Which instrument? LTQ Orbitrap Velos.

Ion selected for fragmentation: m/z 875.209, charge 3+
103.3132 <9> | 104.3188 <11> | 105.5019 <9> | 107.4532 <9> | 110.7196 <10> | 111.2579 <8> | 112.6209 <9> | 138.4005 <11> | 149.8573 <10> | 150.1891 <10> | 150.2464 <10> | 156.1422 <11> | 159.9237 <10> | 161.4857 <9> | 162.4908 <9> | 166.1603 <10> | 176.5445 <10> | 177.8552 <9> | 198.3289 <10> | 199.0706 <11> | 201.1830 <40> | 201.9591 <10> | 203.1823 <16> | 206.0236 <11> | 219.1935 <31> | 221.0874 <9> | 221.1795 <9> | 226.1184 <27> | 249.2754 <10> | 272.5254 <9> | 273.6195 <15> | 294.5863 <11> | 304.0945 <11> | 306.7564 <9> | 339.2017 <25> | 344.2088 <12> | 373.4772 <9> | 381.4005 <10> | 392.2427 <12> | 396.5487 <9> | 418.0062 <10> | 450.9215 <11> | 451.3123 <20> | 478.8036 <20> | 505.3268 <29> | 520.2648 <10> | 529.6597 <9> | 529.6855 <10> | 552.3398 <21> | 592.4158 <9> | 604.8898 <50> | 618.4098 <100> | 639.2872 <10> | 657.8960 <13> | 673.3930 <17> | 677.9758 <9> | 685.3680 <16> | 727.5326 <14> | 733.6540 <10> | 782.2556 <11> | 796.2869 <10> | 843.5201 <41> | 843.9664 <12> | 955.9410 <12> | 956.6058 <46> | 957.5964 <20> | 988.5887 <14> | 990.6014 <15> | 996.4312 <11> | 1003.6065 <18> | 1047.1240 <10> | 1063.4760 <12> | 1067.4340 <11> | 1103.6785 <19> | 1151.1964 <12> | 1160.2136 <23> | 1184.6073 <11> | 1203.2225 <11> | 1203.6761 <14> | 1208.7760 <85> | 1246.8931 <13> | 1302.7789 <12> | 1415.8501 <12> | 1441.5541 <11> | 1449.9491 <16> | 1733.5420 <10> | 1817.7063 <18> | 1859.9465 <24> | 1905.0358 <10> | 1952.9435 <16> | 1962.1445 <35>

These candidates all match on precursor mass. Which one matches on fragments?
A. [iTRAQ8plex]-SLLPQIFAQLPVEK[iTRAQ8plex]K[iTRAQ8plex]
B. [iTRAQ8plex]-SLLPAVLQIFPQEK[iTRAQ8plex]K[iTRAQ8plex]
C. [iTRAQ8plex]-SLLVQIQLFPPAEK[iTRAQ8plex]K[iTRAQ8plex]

A fits best.

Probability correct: 99%
Matched peaks:
451.3123,y1
1208.7760,y5
604.8898,y5^2
1003.6065,y12^2
392.2427,b1
505.3268,b2
618.4098,b3
843.5201,b5
956.6058,b6
1103.6785,b7
1302.7789,b9
1415.8501,b10
339.2017,LPQ internal
685.3680,PQIFAQ internal
957.5964,b6 isotope